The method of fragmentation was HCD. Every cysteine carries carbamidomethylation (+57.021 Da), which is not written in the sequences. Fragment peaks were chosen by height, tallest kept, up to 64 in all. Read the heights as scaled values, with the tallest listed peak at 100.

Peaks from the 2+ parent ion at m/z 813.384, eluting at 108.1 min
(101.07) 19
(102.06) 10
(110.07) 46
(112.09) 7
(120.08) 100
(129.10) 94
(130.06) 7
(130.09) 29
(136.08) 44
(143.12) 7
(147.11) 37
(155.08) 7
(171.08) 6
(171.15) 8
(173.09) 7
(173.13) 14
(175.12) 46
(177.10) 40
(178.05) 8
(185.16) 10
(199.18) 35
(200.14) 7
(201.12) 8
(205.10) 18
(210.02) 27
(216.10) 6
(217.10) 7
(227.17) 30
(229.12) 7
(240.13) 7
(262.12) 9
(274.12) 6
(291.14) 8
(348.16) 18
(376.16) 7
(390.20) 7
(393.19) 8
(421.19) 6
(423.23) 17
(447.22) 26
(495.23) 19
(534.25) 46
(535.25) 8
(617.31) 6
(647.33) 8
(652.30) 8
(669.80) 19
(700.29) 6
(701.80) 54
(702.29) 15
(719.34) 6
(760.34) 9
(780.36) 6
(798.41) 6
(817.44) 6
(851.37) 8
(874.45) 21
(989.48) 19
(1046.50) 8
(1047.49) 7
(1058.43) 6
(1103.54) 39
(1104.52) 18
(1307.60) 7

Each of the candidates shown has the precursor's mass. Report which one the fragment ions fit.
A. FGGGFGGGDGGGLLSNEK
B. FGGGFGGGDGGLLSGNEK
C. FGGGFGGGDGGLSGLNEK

Candidate B.

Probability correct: 98%
Marked peaks: 102.06 imm. E, 120.08 imm. F, 129.10 y1-H2O+, 130.09 y1-NH3+, 147.11 y1+, 177.10 a2+, 205.10 b2+, 262.12 b3+, 390.20 y3+, 447.22 y4+, 534.25 y5+, 647.33 y6+, 817.44 y8+, 874.45 y9+, 989.48 y10+, 1046.50 y11+, 1103.54 y12+, 1307.60 y14+